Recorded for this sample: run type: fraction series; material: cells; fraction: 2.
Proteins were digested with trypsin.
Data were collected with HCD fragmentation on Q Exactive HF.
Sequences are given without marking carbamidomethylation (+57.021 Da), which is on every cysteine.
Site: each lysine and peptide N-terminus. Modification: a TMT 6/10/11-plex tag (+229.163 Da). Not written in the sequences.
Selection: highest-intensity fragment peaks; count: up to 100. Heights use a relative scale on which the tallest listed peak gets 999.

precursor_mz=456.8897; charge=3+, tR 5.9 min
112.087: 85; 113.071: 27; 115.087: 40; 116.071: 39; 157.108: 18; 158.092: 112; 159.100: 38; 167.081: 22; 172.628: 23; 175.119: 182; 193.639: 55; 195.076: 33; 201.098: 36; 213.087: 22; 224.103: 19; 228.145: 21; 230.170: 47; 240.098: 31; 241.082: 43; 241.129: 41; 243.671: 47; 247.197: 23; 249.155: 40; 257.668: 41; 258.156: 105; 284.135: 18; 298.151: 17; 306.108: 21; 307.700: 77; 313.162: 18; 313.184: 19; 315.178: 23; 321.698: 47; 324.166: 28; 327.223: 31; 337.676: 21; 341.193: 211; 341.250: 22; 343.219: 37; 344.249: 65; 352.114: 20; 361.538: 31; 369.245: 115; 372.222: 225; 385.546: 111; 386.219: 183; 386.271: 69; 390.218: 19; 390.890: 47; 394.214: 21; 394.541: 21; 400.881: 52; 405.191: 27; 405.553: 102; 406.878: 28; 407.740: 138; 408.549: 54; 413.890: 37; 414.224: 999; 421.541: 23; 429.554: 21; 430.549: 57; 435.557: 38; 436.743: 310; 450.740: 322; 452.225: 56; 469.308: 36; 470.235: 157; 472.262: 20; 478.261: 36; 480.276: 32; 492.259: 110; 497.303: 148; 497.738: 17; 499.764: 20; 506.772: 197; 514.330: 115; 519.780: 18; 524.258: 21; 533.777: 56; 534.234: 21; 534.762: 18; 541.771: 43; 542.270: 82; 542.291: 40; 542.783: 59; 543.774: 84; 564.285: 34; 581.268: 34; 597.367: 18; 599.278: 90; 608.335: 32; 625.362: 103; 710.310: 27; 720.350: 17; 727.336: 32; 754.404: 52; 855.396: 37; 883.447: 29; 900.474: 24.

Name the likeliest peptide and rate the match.
RQQEEM(ox)M(ox)R
P(correct): 99%

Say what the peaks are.
mz,ion
175.119,y1
386.271,b1
193.639,b1^2
514.330,b2
257.668,b2^2
321.698,b3^2
386.219,b4^2
900.474,b5
450.740,b5^2
524.258,b6^2
157.108,y1-18
158.092,y1-17
258.156,y2-64
405.191,y3-64
534.234,y4-64
497.303,b2-17
249.155,b2-17^2
625.362,b3-17
313.184,b3-17^2
754.404,b4-17
883.447,b5-17
435.557,precursor-64^3
112.087,immonium R-17
230.170,whole tag

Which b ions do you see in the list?
b1, b2, b3, b4, b5 and b6.